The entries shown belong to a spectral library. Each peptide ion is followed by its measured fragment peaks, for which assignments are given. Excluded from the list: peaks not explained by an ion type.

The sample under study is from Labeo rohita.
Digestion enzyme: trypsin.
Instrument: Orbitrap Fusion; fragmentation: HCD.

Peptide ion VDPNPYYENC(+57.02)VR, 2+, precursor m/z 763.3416
175.117 13 y1
187.106 3 a2
215.102 3 b2
327.127 3 int DPN
434.213 4 y3
550.741 37 y8²⁺
607.762 7 y9²⁺
656.289 11 y10²⁺
677.297 15 y5
705.286 3 y11-NH3²⁺
840.357 31 y6
1003.421 14 y7
1100.471 100 y8
1214.509 10 y9
1311.569 7 y10
Reliability: confident, 99%

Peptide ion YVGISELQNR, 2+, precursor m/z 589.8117
101.069 29 Q immonium
102.053 7 E immonium
136.074 60 Y immonium
175.116 20 y1
235.141 66 a2
263.135 22 b2
270.179 8 int VGI
320.157 16 b3
530.301 11 y4
746.374 53 y6
859.456 10 y7
916.478 100 y8
Reliability: fairly confident, 90%

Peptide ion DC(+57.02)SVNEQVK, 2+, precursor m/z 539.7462
129.101 31 y1-H2O
130.085 17 y1-NH3
133.042 8 C(cam) immonium
147.111 32 y1
246.178 8 y2
248.067 21 a2
276.062 37 b2
345.083 18 b3-H2O
363.095 7 b3
372.147 18 int NEQ
374.234 11 y3
461.177 9 int C(+57.02)SVN
462.157 7 b4
503.279 10 y4
600.298 10 y5-NH3
617.319 58 y5
716.386 29 y6
803.417 100 y7
Reliability: confident, 99%

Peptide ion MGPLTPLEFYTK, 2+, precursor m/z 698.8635
104.052 9 M immonium
120.080 30 F immonium
129.101 14 y1-H2O
136.074 14 Y immonium
147.112 17 y1
268.163 9 int GPL
286.120 25 b3
294.179 11 int PLT-H2O
312.190 14 int PLT
340.185 12 int PLE
482.236 13 b5-H2O
558.287 12 y4
595.819 13 y10-H2O²⁺
687.323 8 y5
690.346 42 parent-NH3²⁺
897.463 100 y7
998.508 45 y8
1111.595 12 y9
1265.656 8 y11
Reliability: confident, 99%

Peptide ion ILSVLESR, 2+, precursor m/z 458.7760
158.091 4 y1-NH3
175.118 20 y1
199.179 48 a2
227.174 16 b2
245.123 2 y2-NH3
262.149 15 y2
296.195 4 b3-H2O
300.190 3 int LSV
314.206 3 b3
391.191 5 y3
504.273 16 y4
603.343 11 y5
672.360 3 y6-H2O
690.372 100 y6
785.447 3 y7-H2O
803.454 20 y7
Reliability: confident, 99%

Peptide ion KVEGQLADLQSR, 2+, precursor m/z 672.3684
101.070 7 Q immonium
102.054 26 E immonium
158.093 11 y1-NH3
175.117 49 y1
211.144 12 b2-NH3
503.292 46 y4
618.318 28 y5
655.374 17 b6
663.858 34 parent-NH3²⁺
689.352 58 y6
802.433 39 y7
841.446 14 b8
987.510 55 y9
1116.555 100 y10
1215.622 35 y11
Reliability: confident, 99%